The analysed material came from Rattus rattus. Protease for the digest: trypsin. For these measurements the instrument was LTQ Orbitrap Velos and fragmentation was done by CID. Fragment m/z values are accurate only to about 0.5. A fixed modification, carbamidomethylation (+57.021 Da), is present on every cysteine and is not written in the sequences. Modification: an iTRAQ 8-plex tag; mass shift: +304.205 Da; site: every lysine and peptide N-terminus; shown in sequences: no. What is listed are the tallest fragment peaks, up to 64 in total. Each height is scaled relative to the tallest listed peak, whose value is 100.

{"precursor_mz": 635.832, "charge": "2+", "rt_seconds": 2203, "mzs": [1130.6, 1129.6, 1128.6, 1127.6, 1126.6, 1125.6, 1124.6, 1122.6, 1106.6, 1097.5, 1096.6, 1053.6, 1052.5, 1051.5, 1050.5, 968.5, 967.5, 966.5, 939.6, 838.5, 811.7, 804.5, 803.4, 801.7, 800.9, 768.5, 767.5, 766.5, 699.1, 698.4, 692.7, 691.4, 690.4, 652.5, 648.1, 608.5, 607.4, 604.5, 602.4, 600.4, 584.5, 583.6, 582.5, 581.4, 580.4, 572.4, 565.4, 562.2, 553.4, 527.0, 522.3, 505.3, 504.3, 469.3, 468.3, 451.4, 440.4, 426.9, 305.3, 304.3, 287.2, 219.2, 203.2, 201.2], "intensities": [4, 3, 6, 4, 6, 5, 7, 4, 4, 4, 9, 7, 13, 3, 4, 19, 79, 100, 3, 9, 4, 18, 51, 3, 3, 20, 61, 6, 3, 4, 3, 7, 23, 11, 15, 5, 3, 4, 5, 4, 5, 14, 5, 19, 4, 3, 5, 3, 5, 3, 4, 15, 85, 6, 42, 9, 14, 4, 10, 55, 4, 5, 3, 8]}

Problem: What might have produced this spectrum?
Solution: {"YLADAEER": "99%"}

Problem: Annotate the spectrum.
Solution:
504.3,y4
767.5,b4
304.3,y2
803.4,y7
468.3,b1
690.4,y6
768.5,b4 M+1
581.4,b2
804.5,y7 M+1
505.3,y4 M+1
440.4,a1
652.5,b3
1096.6,b7
838.5,b5
691.4,y6 M+1
469.3,b1 M+1
582.5,b2 M+1
553.4,a2
1097.5,b7 M+1
287.2,y2-NH3
939.6,a6

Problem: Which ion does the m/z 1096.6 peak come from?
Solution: The peak at m/z 1096.6 is assigned to b7, which represents the first 7 residues (YLADAEE), charge 1+.

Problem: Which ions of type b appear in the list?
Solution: b1, b2, b3, b4, b5 and b7.